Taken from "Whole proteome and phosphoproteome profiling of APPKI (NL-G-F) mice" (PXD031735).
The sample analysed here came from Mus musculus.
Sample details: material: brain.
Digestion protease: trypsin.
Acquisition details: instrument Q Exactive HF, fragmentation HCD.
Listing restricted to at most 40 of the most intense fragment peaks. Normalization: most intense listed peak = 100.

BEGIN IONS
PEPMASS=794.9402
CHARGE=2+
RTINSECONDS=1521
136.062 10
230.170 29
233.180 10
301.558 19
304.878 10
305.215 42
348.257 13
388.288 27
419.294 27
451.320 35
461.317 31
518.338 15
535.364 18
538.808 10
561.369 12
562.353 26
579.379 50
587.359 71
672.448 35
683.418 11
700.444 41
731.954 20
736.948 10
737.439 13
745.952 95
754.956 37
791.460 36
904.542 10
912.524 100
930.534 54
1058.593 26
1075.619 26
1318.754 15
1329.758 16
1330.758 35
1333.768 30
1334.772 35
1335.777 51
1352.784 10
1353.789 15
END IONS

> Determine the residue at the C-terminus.
Lysine, K.

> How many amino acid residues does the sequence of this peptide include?
Its length is 8 residues.

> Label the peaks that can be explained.
305.215 -> intact tag | 451.320 -> y1+ | 461.317 -> b1+ | 518.338 -> b2+ | 561.369 -> y2-H2O+ | 562.353 -> y2-NH3+ | 579.379 -> y2+ | 587.359 -> b3-H3PO4+ | 700.444 -> b4-H3PO4+ | 745.952 -> precursor-H3PO4++ | 791.460 -> y4+ | 904.542 -> y5+ | 912.524 -> b6-H3PO4+

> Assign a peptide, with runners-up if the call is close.
#1 (+304.21)-RGS(+79.97)LPDQK(+304.21) 0.99

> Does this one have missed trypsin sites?
After R1; 1 in total.

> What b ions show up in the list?
b1 and b2.

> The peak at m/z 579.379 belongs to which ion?
The peak at m/z 579.379 is assigned to y2+, which represents the last 2 residues (QK), charge 1+.